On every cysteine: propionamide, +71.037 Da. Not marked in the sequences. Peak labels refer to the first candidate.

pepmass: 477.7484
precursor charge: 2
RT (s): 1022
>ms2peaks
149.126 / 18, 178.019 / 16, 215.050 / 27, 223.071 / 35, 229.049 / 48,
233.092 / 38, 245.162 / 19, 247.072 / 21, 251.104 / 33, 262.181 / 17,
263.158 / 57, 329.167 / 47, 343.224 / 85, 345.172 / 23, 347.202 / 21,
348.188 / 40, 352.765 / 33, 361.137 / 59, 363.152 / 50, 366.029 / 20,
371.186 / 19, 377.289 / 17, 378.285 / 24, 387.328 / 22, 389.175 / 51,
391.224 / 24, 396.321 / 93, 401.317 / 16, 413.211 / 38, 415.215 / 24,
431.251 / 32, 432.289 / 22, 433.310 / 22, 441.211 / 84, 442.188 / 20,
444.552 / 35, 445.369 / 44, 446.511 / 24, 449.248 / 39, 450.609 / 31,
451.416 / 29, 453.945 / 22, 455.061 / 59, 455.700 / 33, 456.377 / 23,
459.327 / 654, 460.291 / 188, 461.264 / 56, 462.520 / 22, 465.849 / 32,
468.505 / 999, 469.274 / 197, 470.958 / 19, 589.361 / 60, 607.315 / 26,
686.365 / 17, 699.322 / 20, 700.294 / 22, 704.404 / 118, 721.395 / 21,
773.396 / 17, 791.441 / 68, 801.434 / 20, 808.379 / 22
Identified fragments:
- 233.092: b2-H2O
- 251.104: b2
- 348.188: y3
- 461.264: y4
- 589.361: y5
- 607.315: b5
- 686.365: y6-H2O
- 704.404: y6
- 773.396: y7-H2O
- 791.441: y7
- 808.379: b7
Peptide candidates:
* YSDKINSK: high, 90%
Modified residues: none; Error: +0.5 ppm; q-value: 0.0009; Source protein: Histidine--tRNA ligase (hisS, Q183H5); Observed mass: 953.482 Da; Residues the ladder does not order: N6-S7

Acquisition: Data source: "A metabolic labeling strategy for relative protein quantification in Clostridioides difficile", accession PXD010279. organism=Clostridioides difficile 630. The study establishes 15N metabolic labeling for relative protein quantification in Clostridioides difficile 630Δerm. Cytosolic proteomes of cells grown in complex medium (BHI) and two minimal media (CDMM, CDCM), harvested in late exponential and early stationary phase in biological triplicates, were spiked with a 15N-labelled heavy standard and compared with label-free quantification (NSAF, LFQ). Recorded for this sample: strain: 630Δerm; material: cells; extract: cytosolic protein fraction; medium: brain heart infusion (BHI) complex medium; time: late exponential phase; internal standard: 15N-labelled cells grown on 15N-CDCM. The proteins underwent trypsin digestion. MS2 spectra: CID, acquired on LTQ Orbitrap Velos.